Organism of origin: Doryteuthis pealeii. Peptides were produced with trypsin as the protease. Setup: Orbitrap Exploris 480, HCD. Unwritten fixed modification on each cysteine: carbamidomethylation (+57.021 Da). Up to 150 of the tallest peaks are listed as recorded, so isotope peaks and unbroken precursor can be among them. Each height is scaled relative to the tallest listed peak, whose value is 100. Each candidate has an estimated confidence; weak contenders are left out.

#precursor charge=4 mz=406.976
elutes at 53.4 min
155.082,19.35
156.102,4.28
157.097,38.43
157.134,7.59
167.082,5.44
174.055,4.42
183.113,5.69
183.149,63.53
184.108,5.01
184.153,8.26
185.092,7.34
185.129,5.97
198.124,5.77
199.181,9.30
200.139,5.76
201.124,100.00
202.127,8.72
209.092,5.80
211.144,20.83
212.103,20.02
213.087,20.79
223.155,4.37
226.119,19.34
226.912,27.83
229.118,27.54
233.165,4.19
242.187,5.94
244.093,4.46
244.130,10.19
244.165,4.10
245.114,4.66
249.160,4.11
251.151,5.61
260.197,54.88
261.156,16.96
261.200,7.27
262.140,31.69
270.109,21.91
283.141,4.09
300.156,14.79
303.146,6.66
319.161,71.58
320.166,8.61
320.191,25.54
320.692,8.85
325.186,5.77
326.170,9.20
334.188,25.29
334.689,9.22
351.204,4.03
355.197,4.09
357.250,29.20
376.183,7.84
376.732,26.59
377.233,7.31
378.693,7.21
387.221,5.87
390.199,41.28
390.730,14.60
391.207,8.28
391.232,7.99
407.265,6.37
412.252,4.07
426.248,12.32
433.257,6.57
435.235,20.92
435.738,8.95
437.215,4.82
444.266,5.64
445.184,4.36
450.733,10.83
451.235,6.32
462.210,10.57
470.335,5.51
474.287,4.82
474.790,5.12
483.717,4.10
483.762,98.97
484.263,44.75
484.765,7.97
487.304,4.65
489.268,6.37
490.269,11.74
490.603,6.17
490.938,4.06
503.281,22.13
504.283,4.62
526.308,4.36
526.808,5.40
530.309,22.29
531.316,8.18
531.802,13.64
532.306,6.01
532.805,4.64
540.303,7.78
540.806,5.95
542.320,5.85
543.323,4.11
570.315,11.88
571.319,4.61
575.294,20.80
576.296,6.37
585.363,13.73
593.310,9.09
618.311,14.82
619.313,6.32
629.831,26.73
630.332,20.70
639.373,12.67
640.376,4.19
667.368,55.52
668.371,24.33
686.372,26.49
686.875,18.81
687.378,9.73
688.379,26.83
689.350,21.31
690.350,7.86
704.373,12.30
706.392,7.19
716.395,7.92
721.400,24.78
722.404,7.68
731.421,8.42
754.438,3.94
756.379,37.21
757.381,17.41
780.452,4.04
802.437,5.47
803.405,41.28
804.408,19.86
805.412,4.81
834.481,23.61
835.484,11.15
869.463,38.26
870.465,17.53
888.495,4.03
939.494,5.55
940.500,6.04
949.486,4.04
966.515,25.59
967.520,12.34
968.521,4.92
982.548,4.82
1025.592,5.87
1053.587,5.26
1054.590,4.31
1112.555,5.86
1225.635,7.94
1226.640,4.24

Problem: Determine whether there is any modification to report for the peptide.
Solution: Yes, deamidation on N14.

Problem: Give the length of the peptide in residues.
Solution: The peptide is 15 residues long.

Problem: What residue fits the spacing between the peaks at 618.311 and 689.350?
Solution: Subtraction gives 71.039, which matches the residue mass of alanine (A) (71.037).

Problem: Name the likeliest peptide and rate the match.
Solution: GVPLYRHIADLAGN(deam)K, 0.98

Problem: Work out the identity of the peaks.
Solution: 262.140 y2, 319.161 y3, 390.199 y4, 503.281 y5, 618.311 y6, 689.350 y7, 802.437 y8, 939.494 y9, 629.831 y11++, 686.372 y12++, 490.269 y13+++, 157.097 b2, 244.130 y2-H2O, 245.114 y2-NH3, 320.166 y3 iso1, 490.603 y13+++ iso1, 490.938 y13+++ iso2, 504.283 y5 iso1, 619.313 y6 iso1, 630.332 y11++ iso1, 686.875 y12++ iso1, 687.378 y12++ iso2, 690.350 y7 iso1, 940.500 y9 iso1

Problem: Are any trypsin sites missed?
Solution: After R6; 1 in total.

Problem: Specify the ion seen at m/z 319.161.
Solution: It is y3 at m/z 319.161: the last 3 residues (GNK), charge 1+.

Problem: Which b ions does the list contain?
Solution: b2.